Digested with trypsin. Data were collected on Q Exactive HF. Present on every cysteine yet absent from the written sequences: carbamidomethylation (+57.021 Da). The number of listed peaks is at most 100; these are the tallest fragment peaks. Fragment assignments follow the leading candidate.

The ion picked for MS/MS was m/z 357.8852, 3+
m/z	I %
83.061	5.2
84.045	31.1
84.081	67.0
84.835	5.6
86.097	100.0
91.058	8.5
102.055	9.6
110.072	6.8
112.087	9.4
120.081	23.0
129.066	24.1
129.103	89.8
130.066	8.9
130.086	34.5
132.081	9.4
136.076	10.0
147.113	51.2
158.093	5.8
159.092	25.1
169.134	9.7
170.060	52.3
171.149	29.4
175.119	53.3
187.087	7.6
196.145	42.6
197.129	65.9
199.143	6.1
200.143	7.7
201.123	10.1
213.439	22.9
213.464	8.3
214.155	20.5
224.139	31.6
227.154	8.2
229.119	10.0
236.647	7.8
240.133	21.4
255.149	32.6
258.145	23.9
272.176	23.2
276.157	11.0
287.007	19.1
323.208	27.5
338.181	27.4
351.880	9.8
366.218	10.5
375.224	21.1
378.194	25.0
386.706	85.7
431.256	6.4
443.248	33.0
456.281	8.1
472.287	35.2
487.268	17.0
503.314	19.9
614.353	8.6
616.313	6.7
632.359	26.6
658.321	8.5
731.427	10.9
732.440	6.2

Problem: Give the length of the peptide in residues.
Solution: The peptide has 9 residues.

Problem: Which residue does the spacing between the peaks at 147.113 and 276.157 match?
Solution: The gap amounts to 129.044; the matching residue is glutamate (E) at residue mass 129.043.

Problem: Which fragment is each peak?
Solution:
immonium L/I	86.097
y1-H2O	129.103
immonium K-NH3	84.081
y1	147.113
y8++	472.287
y1-NH3	130.086
b2-H2O	224.139
immonium E-H2O	84.045
b3-H2O	323.208
y5	632.359
y2-H2O	258.145
y3	375.224
a2	214.155
y4	503.314
y2	276.157
y6	731.427
y6++	366.218
precursor-H2O+++	351.880
immonium E	102.055
y2-NH3++	130.066
y5-H2O	614.353
internal VVEK	456.281

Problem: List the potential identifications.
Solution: QIVVEKVEK
Chance of being right: 99%
Also possible: none close

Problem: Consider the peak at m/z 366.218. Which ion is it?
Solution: At m/z 366.218 the ion is y6++, which denotes the last 6 residues (VEKVEK), charge 2+.